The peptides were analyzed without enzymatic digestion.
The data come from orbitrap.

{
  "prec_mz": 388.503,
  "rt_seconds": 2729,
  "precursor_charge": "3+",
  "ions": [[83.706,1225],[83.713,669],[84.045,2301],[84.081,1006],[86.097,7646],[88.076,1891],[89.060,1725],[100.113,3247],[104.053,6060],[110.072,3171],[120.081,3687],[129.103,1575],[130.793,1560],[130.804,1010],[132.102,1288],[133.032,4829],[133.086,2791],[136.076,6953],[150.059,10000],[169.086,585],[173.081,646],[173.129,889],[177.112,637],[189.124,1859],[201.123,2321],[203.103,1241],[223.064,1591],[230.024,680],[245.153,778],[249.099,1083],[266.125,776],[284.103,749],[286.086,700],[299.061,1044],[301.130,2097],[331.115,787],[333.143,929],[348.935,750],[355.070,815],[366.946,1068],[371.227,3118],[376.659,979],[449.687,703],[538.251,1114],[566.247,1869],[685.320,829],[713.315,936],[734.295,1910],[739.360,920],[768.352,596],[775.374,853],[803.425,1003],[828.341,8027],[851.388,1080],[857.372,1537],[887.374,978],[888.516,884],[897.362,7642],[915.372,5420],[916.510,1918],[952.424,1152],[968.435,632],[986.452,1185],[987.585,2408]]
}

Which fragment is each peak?
150.059 y(1); 828.341 b(6); 897.362 b(7)-18; 136.076 imm. Y; 104.053 imm. M; 915.372 b(7); 120.081 imm. F; 110.072 imm. H; 84.045 imm. Q-17; 301.130 b(2); 566.247 b(4); 538.251 a(4); 887.374 a(7); 713.315 b(5); 685.320 a(5); 266.125 internal HQ

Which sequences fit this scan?
YHQHFDSVM
Assignment confidence: 99%
Competing matches: none

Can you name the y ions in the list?
y1.